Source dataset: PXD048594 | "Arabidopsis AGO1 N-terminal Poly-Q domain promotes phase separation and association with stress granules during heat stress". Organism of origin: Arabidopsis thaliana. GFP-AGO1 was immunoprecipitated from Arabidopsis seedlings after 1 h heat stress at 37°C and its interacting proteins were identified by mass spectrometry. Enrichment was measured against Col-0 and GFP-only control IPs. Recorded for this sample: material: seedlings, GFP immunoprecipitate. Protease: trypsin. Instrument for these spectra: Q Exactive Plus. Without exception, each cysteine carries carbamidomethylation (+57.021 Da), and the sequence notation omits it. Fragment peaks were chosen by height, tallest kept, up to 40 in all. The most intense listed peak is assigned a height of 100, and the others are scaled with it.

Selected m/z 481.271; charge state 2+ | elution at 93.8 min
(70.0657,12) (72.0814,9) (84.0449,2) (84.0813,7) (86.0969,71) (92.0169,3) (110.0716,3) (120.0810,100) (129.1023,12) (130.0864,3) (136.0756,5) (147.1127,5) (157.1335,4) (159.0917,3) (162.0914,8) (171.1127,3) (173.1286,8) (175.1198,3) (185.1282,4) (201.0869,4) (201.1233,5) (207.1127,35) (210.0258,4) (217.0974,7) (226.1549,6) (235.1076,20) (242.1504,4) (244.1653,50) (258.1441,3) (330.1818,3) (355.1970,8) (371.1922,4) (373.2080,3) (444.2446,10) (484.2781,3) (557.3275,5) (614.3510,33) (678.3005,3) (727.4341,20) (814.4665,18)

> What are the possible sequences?
FSLGLAEPK - very high

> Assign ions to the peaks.
120.0810 is imm F | 86.0969 is imm L/I | 244.1653 is y2 | 207.1127 is a2 | 614.3510 is y6 | 727.4341 is y7 | 235.1076 is b2 | 814.4665 is y8 | 129.1023 is y1-H2O | 70.0657 is imm P | 444.2446 is y4 | 173.1286 is internal SL-CO | 355.1970 is y3-H2O | 84.0813 is imm K-NH3 | 217.0974 is b2-H2O | 226.1549 is y2-H2O | 147.1127 is y1 | 201.1233 is internal SL | 557.3275 is y5 | 242.1504 is internal GLA | 371.1922 is internal GLAE | 157.1335 is internal LA-CO | 185.1282 is internal LA | 201.0869 is internal AE | 171.1127 is internal LG | 330.1818 is b3-H2O | 130.0864 is y1-NH3 | 258.1441 is internal SLG | 373.2080 is y3 | 84.0449 is imm E-H2O

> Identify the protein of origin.
Nucleolar protein 56 (AT9943_LOCUS4049, A0A7G2E185), residues 1182 to 1190 (shared; other genes: 1).

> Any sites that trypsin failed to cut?
The peptide contains none.

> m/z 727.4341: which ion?
m/z 727.4341: y7, the last 7 residues (LGLAEPK), charge 1+.